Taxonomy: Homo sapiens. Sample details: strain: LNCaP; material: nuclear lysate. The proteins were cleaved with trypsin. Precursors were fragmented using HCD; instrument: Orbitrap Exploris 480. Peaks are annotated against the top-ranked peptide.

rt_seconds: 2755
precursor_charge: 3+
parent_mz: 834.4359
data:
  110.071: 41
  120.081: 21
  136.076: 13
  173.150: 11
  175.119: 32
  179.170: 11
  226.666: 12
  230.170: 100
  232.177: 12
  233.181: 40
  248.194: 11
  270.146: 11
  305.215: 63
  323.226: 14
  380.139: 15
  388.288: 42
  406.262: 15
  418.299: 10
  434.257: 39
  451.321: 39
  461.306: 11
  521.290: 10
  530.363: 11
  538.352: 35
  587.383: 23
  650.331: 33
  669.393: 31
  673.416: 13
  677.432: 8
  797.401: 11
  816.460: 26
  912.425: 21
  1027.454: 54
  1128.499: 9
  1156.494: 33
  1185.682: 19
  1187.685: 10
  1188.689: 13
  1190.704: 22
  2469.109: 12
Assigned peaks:
| m/z | ion |
|---|---|
| 120.08 | imm F |
| 305.22 | whole tag |
| 406.26 | a(1) |
| 434.26 | b(1) |
| 451.32 | y(1) |
| 521.29 | b(2) |
| 538.35 | y(2) |
| 650.33 | b(3) |
| 669.39 | y(3) |
| 673.42 | y(6)++ |
| 677.43 | internal PK[+304.2071]F |
| 797.40 | b(4) |
| 816.46 | y(4) |
| 912.43 | b(5) |
| 1027.45 | b(6) |
| 1128.50 | a(7) |
| 1156.49 | b(7) |
Hits:
1) [+304.2071]-ESEFDDEPK[+304.2071]FMSK[+304.2071] (99%)
Modifications: a TMTpro tag on the N-terminus, a TMTpro tag on K9 and a TMTpro tag on K13
Formula: C93[13C]21H176N18[15N]6O35S
Calculated mass: 2500.2977 Da
Precursor error: -4.7 ppm
Bond coverage: 11 of 12
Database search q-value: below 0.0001
Protein: Thyroid hormone receptor-associated protein 3 (THRAP3, Q9Y2W1)
Protein positions: 443-455
Precursor neutral mass: 2500.286 Da